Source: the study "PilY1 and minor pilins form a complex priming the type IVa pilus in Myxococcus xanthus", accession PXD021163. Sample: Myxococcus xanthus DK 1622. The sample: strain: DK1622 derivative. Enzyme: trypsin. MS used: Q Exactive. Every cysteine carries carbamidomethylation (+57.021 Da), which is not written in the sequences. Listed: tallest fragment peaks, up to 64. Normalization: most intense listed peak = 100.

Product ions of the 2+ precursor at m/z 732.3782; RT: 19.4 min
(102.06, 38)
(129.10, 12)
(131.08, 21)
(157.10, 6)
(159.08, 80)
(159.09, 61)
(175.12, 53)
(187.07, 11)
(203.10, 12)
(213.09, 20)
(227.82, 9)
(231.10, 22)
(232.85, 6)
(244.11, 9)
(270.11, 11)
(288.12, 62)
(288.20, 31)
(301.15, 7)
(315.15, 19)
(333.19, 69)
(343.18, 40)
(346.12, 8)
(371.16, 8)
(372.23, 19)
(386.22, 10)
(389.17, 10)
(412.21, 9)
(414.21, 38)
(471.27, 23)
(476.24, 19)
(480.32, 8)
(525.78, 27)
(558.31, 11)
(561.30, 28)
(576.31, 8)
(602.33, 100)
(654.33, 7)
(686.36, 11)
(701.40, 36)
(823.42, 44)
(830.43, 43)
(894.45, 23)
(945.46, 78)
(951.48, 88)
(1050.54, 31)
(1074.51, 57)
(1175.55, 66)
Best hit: VGWAVGAHNTPQAR (confidence 0.99)
PTMs: none
Intensity explained: 39%
Protein: Multidrug-efflux transporter (MXAN_7022, Q1CWT8)
Organism: Myxococcus xanthus
Assigned peaks: 175.12 (y1), 471.27 (y4), 686.36 (y6), 823.42 (y7), 412.21 (y7 2+), 894.45 (y8), 951.48 (y9), 476.24 (y9 2+), 1050.54 (y10), 525.78 (y10 2+), 561.30 (y11 2+), 654.33 (y12 2+), 157.10 (b2), 343.18 (b3), 414.21 (b4), 129.10 (a2), 386.22 (a4), 315.15 (internal-GWA), 159.09 (W immonium)
Further peaks fit a co-eluting peptide: TGETEDEVGQELR (2+, m/z 731.83): 159.08 (b2), 288.12 (b3), 288.20 (y2), 389.17 (b4), 602.33 (y5), 701.40 (y6), 830.43 (y7), 945.46 (y8), 1074.51 (y9), 1175.55 (y10)